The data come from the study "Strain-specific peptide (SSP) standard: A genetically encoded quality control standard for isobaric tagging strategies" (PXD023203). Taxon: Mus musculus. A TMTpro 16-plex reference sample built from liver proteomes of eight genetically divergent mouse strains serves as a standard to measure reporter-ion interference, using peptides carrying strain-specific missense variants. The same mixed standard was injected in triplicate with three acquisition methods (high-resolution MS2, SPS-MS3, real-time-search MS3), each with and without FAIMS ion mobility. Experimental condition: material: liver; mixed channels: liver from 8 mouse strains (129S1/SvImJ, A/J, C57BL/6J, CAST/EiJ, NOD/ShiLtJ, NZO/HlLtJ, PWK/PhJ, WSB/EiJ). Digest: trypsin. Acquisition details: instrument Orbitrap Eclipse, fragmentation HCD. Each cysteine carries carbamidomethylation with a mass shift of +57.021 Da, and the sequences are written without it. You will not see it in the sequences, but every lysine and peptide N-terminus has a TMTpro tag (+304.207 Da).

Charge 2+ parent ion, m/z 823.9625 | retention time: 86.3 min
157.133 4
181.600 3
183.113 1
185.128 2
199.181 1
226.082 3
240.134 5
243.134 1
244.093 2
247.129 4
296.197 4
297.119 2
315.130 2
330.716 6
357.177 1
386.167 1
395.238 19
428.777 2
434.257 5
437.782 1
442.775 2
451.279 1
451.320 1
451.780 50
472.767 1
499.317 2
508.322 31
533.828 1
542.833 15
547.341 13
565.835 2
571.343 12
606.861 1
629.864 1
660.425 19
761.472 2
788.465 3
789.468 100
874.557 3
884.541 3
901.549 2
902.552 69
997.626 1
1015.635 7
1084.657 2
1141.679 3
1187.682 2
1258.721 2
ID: ELIEIIS[Formyl]GAAALD - 85%
Modified residues: formylation on S7
Share of listed intensity explained: 58%
Bonds covered: 9 of 12
Observed mass: 1645.910 Da
Order not shown by the fragments: S7-G8, L12-D13
Ions assigned:
157.133 4 internal AL-CO
181.600 3 ?
183.113 1 ?
185.128 2 internal AL
199.181 1 ?
226.082 3 internal S[Formyl]GA-H2O
240.134 5 ?
243.134 1 internal IE
244.093 2 internal S[Formyl]GA
247.129 4 y_2
296.197 4 ?
297.119 2 ?
315.130 2 internal S[Formyl]GAA
330.716 6 ?
357.177 1 internal IS[Formyl]GA
386.167 1 ?
395.238 19 ?
428.777 2 ?
434.257 5 b_1
437.782 1 ?
442.775 2 ?
451.279 1 ?
451.320 1 ?
451.780 50 ?
472.767 1 ?
499.317 2 ?
508.322 31 ?
533.828 1 ?
542.833 15 ?
547.341 13 b_2
565.835 2 ?
571.343 12 ?
606.861 1 ?
629.864 1 ?
660.425 19 b_3
761.472 2 a_4
788.465 3 ?
789.468 100 b_4
874.557 3 a_5
884.541 3 b_5-H2O
901.549 2 ?
902.552 69 b_5
997.626 1 b_6-H2O
1015.635 7 b_6
1084.657 2 ?
1141.679 3 ?
1187.682 2 b_8
1258.721 2 b_9